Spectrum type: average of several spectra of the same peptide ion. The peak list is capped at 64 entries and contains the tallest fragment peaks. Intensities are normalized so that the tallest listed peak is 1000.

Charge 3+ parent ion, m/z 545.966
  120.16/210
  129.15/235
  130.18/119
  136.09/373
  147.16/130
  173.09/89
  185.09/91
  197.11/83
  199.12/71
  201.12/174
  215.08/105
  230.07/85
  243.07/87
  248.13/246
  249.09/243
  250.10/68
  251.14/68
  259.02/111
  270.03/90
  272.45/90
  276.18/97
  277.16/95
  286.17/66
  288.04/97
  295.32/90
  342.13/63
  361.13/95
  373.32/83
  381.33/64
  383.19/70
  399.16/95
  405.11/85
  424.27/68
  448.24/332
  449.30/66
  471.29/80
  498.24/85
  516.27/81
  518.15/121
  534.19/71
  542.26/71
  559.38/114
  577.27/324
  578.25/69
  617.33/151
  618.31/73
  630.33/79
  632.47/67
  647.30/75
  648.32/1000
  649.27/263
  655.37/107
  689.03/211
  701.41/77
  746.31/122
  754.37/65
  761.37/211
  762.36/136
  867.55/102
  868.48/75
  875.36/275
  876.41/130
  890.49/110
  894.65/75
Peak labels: 147.16 = y1 +K | 248.13 = y2 +T | 361.13 = y3 +L | 448.24 = y4 +S | 577.27 = y5 +E | 648.32 = y6 +A | 761.37 = y7 +I | 381.33 = y7^2 | 890.49 = y8 +E | 276.18 = b2 +FK | 405.11 = b3 +E | 518.15 = b4 +L | 617.33 = b5 +V | 746.31 = b6 +E | 875.36 = b7 +E | 230.07 = y2-H2O | 630.33 = y6-H2O | 449.30 = y4 M+1 | 578.25 = y5 M+1 | 618.31 = b5 M+1 | 649.27 = y6 M+1 | 876.41 = b7 M+1
Peptide: FKELVEEIAESLTK
Certainty: 99%
Lower-ranked matches: none
Elemental formula: C74H122N16O25 | Calculated mass: 1634.8767 Da | Explained intensity: 48% | Order taken from the database: F1-K2

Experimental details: The sample was prepared from Zea mays. The technique used to fragment the peptides was HCD. MS2 resolution: low (0.5 m/z tolerance).